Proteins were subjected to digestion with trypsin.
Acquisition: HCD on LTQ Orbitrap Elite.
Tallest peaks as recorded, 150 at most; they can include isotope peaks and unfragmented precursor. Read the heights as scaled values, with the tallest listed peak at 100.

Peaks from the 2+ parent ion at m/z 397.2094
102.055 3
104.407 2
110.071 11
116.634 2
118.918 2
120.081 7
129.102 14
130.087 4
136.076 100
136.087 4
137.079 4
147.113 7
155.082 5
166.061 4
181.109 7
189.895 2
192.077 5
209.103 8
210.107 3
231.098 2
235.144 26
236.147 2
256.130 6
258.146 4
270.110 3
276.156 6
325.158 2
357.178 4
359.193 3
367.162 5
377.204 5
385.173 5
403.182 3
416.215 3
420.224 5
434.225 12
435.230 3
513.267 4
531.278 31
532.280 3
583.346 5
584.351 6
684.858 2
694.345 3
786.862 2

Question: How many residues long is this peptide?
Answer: It contains 7 residues.

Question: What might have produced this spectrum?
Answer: VYPGTEK, very high

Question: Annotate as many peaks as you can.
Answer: 136.076 Y immonium, 531.278 y5, 235.144 a2, 129.102 y1-H2O, 434.225 y4, 209.103 y4-NH3++, 147.113 y1, 256.130 internal PGT, 276.156 y2, 377.204 y3, 385.173 internal PGTE, 155.082 internal PG, 513.267 y5-H2O, 130.087 y1-NH3, 137.079 Y immonium isotope, 258.146 y2-H2O, 532.280 y5 isotope, 416.215 y4-H2O, 694.345 y6, 102.055 E immonium, 435.230 y4 isotope, 359.193 y3-H2O, 236.147 a2 isotope, 231.098 internal TE

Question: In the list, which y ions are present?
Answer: y1, y2, y3, y4, y5 and y6.